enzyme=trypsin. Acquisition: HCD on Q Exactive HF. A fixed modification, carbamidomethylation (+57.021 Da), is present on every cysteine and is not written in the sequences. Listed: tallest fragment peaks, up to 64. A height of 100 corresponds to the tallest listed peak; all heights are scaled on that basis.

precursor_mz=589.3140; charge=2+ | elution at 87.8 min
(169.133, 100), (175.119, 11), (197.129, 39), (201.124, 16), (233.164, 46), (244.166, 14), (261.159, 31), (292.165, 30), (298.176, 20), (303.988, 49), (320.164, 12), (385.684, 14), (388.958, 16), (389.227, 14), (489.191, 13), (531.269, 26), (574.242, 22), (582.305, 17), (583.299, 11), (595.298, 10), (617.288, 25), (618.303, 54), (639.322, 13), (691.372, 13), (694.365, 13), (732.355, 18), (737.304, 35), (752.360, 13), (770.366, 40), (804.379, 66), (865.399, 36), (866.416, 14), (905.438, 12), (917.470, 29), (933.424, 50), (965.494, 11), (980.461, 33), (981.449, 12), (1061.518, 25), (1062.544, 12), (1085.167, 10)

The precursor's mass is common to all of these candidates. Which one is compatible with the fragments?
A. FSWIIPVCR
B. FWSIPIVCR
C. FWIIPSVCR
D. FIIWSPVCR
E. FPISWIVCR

D
How many b and y ions match? 2 for A, 1 for B, 2 for C, 6 for D and 1 for E.

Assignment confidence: very strong, 99%
Identified fragments: 175.12 (y1), 233.16 (a2), 261.16 (b2), 531.27 (y4), 618.30 (y5), 804.38 (y6), 917.47 (y7)